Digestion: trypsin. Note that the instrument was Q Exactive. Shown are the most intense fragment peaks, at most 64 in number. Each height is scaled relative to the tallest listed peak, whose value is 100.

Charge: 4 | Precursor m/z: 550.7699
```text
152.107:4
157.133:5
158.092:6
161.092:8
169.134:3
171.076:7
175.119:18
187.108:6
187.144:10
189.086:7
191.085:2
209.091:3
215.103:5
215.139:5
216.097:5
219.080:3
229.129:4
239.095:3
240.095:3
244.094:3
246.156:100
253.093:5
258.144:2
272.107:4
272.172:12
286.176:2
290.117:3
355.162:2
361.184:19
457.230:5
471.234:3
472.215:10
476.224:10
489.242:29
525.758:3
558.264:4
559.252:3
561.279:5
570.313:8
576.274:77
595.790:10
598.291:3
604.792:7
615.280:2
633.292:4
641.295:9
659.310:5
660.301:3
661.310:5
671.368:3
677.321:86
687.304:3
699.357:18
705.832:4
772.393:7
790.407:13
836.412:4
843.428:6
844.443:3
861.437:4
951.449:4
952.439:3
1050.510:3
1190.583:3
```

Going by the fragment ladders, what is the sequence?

Precursor record: m/z 550.7699 | charge 4+ | neutral mass 2199.050 Da.

y series, C-terminal end first, starting from the mass of water plus a proton (19.018):
y1 175.119: +156.101 = R
y2 246.156: +71.037 = A
y3 361.184: +115.028 = D
y4 489.242: +128.058 = Q
y5 576.274: +87.032 = S
y6 677.321: +101.047 = T
y7 790.407: +113.086 = L/I
y8 861.437: +71.030 = A
The last y ion falls 1338.62 short of MH+, which corresponds to a gap of unknown composition

b ladder from the N-terminus, baseline proton = 1.007:
b ion 457.230: +456.223 = a gap of unknown composition
b ion 570.313: +113.083 = L/I
b ion 699.357: +129.044 = E
b ion 836.412: +137.055 = H
b ion 951.449: +115.037 = D
b ion 1050.510: +99.061 = V

b 1050.510 plus y 861.437 differs from the neutral mass plus two protons by 289.12 = a gap of unknown composition

Putting the steps together: <gap 456.223>LEHDV<gap 289.12>ALTSQDAR. This is not a full sequence. L is written for L/I.

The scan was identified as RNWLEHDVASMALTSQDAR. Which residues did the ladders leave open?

456.223 Da is RNW, whose residues add up to 456.223.
289.12 Da is ASM, whose residues add up to 289.110.
Peptide mass: 2199.049 Da (calculated).

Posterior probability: 0.99
Peak annotations: 246.156 = y2, 677.321 = y6, 576.274 = y5, 489.242 = y4, 361.184 = y3, 699.357 = b5, 175.119 = y1, 790.407 = y7, 476.224 = b7 2+, 472.215 = y4-NH3, 595.790 = b10-H2O 2+, 187.144 = internal LT-CO, 570.313 = b4, 161.092 = internal TS-CO, 604.792 = b10 2+, 772.393 = y7-H2O, 171.076 = internal TS-H2O, 189.086 = internal TS, 158.092 = y1-NH3, 187.108 = internal DV-CO, 843.428 = y8-H2O, 215.139 = internal LT, 661.310 = b11-H2O 2+, 457.230 = b3, 216.097 = internal SQ, 561.279 = b9 2+, 659.310 = y6-H2O, 253.093 = internal HD, 215.103 = internal DV, 229.129 = y2-NH3, 951.449 = b7, 861.437 = y8, 836.412 = b6, 272.107 = internal ASM-H2O, 705.832 = b12 2+, 558.264 = y5-H2O, 219.080 = internal SM, 559.252 = y5-NH3, 244.094 = internal QD, 660.301 = y6-NH3, 290.117 = internal ASM, 525.758 = b8 2+, 1050.510 = b8, 471.234 = y4-H2O, 258.144 = internal VAS, 191.085 = internal SM-CO, 286.176 = internal ALT